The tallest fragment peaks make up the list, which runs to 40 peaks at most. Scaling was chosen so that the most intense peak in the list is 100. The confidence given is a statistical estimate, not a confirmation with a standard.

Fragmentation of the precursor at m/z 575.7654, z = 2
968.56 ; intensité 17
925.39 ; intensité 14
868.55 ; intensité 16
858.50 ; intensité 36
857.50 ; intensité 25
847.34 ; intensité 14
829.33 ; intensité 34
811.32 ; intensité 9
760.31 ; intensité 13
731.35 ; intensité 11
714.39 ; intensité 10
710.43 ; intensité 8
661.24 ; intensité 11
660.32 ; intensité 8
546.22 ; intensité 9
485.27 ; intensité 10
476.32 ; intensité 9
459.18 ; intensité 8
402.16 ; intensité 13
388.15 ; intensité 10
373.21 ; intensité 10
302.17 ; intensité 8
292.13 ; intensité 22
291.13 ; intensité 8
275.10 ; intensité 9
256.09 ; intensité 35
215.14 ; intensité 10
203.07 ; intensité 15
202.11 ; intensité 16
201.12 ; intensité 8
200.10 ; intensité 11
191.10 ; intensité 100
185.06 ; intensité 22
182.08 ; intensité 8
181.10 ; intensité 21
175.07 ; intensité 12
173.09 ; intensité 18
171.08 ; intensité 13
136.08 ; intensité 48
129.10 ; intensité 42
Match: DSAQGSDVSLTA [high]
Molecular formula: C45H75N13O22
Error: +1.1 ppm
Share of listed intensity explained: 52%
Backbone bonds with an ion: 8 of 11
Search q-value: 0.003
Residues whose order the peaks leave open: D1-S2, A3-Q4, T11-A12
Peak assignments: y2-H2O at 173.09 | a2 at 175.07 | b2-H2O at 185.06 | y2 at 191.10 | int AQ at 200.10 | int SL at 201.12 | b2 at 203.07 | int LT at 215.14 | b3-H2O at 256.09 | int SLT at 302.17 | y4-H2O at 373.21 | int QGSD at 388.15 | b4 at 402.16 | b5 at 459.18 | b6 at 546.22 | b7 at 661.24 | y8-H2O at 731.35 | b8 at 760.31 | b9-H2O at 829.33 | b9 at 847.34

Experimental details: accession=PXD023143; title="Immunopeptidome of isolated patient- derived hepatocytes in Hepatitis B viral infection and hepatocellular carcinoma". The sample analysed here came from Homo sapiens. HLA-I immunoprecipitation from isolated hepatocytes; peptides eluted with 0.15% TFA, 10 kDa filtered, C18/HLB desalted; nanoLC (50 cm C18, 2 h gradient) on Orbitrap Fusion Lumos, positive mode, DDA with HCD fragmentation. Experimental condition: extract: HLA-I bound peptides (immunoprecipitation). The samples were not digested with a protease. How were the spectra acquired? On Orbitrap Fusion Lumos, using HCD.